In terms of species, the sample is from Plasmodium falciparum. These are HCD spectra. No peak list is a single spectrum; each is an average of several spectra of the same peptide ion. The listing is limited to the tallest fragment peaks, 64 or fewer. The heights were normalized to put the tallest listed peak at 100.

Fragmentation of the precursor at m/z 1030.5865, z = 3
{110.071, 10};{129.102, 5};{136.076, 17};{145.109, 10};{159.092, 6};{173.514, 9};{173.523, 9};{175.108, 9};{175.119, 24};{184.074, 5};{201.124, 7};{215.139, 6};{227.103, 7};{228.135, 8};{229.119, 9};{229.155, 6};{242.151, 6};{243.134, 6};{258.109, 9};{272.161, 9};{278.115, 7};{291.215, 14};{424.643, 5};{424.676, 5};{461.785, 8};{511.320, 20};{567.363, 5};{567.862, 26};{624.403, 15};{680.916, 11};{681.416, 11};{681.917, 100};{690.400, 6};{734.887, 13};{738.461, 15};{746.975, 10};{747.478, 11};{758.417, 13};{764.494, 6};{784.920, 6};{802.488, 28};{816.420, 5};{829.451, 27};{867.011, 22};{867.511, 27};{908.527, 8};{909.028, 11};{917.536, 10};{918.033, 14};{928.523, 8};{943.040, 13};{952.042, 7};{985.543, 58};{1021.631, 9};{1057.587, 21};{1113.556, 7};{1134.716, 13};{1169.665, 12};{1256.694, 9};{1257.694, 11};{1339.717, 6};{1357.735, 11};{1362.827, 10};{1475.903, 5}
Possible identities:
* (itraq4)-VFTK(itraq4)GTVLLDLQETSLAGVANQLLDR [0.99]
Mods: an iTRAQ 4-plex tag on the N-terminus and an iTRAQ 4-plex tag on K4
Formula: C132[13C]6H233N35[15N]2O42
Monoisotopic mass: 3088.7376 Da
Explained intensity: 71%
Order taken from the database: V1-K4, G5-T6, L16-A17, N21-D25
Fragment assignments: 145.11: whole tag, 175.12: y_1, 201.12: int(TV), 228.14: int(AGV), 229.12: int(LD), 242.15: int(LQ), 258.11: int(QE), 272.16: int(SLA), 461.79: b_6^2, 511.32: b_7^2, 567.86: b_8^2, 624.40: b_9^2, 681.92: b_10^2, 734.89: y_14-18^2, 738.46: b_11^2, 758.42: y_6, 764.49: b_4, 802.49: b_12^2, 829.45: y_7, 867.01: b_13^2, 867.51: b_13^2 13C, 908.53: b_14-18^2, 909.03: b_14-17^2, 917.54: b_14^2, 918.03: b_14^2 13C, 928.52: y_8, 952.04: b_15-18^2, 985.54: y_9, 1021.63: b_7, 1134.72: b_8, 1169.67: y_11, 1256.69: y_12, 1257.69: y_12 13C, 1357.74: y_13, 1362.83: b_10, 1475.90: b_11